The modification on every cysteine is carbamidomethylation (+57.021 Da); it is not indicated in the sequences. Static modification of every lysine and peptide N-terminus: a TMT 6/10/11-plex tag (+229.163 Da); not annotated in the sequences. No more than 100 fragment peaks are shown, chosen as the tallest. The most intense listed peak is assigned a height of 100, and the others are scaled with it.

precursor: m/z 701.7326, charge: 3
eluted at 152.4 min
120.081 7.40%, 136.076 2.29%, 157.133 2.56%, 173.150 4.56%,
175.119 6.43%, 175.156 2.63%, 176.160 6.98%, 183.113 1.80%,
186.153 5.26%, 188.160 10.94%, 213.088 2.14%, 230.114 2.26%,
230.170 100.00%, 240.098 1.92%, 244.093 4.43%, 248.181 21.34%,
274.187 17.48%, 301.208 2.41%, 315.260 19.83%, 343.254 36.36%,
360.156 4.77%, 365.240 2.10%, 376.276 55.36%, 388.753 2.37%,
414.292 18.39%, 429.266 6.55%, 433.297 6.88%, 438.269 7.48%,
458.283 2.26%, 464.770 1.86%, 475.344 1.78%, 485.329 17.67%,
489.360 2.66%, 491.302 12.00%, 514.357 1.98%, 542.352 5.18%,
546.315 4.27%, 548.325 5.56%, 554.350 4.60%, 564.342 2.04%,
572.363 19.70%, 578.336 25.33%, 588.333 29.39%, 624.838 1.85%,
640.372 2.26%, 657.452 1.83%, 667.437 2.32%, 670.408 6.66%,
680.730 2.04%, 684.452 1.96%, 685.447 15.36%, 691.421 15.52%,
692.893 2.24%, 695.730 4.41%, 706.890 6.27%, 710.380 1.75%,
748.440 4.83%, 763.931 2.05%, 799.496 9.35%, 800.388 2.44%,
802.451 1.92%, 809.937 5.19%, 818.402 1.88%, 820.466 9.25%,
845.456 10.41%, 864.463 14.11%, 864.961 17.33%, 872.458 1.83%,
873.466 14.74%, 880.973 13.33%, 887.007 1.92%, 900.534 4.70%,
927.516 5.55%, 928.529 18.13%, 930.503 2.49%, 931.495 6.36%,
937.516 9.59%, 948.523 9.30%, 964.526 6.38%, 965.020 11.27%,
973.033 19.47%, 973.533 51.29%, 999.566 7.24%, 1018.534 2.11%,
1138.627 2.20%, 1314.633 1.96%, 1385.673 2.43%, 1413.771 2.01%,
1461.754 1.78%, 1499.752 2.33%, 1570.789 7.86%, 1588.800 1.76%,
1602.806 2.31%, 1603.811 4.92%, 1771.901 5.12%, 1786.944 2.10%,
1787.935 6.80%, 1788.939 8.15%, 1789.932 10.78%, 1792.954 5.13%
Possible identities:
* LAASLNEARQELSDK [high, 99%]
PTMs: only the fixed ones
Formula: C84[13C]8H157N23[15N]2O30
Matched intensity: 58%
From protein: Laminin subunit alpha-3 (LAMA3, Q16787)
Protein positions: 2111-2125
Residues the ladder does not order: none
Labelled peaks: 230.114 -> int AAS; 230.170 -> cleaved tag; 244.093 -> int NE; 315.260 -> a1; 343.254 -> b1; 376.276 -> y1; 414.292 -> b2; 485.329 -> b3; 491.302 -> y2; 554.350 -> b4-H2O; 572.363 -> b4; 578.336 -> y3; 588.333 -> y8 2+; 657.452 -> a5; 667.437 -> b5-H2O; 685.447 -> b5; 691.421 -> y4; 695.730 -> parent-H2O 3+; 706.890 -> b11 2+; 799.496 -> b6; 802.451 -> y5-H2O; 809.937 -> y12 2+; 820.466 -> y5; 845.456 -> y13 2+; 864.463 -> b14 2+; 864.961 -> b14 2+ M+1; 872.458 -> y14-NH3 2+; 880.973 -> y14 2+; 900.534 -> a7; 928.529 -> b7; 930.503 -> y6-H2O; 931.495 -> y6-NH3; 948.523 -> y6; 999.566 -> b8

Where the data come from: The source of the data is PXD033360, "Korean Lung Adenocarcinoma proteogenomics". The origin of the sample is Homo sapiens. Digest: trypsin. Spectra were recorded on Q Exactive using HCD fragmentation.